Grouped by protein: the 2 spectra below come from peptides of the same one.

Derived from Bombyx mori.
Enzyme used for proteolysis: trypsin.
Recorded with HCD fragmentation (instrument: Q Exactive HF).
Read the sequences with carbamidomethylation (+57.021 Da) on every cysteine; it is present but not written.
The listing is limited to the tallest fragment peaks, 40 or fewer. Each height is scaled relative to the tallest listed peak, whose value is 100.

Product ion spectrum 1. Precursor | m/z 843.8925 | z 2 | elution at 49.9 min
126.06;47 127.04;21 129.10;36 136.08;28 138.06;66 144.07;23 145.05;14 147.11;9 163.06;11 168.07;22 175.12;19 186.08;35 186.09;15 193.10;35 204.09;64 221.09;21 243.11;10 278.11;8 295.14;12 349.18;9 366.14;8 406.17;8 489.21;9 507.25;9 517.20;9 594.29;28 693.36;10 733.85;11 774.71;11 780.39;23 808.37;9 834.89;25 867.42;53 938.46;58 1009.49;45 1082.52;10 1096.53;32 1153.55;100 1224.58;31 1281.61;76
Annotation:
175.12,y1
349.18,y3
507.25,y5
594.29,y6
693.36,y7
780.39,y8
867.42,y9
938.46,y10
1009.49,y11
1096.53,y12
1153.55,y13
1224.58,y14
1281.61,y15
733.85,y17++
221.09,b2
278.11,b3
406.17,b4
517.20,b6-NH3
193.10,a2
834.89,parent-H2O++
186.09,internal-GQ
243.11,internal-GQG
136.08,imm Y
Peptide: GYGQGAGSAASSVSSASSR
Conf.: confident
Other possibilities: none

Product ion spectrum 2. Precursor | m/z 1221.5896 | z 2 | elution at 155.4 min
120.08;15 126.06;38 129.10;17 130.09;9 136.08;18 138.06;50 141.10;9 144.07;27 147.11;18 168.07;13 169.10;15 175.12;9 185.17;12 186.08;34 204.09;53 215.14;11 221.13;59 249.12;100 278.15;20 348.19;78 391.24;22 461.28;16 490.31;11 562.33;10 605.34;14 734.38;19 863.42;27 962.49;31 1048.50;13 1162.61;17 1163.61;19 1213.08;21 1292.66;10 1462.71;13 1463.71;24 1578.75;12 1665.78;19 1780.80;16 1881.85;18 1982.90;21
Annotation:
147.11,y1
278.15,y2
391.24,y3
490.31,y4
605.34,y5
734.38,y6
863.42,y7
962.49,y8
1162.61,y10
1462.71,y13
249.12,b2
348.19,b3
461.28,b4
562.33,b5
129.10,y1-H2O
130.09,y1-NH3
221.13,a2
1213.08,parent-NH3++
215.14,internal-IT
120.08,imm F
1163.61,y10 iso1
Peptide: TFVITTDSDGNESIVEEDVLMK
Conf.: confident
Other possibilities: none

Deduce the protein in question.
Fibroin heavy chain (FIBH, P05790).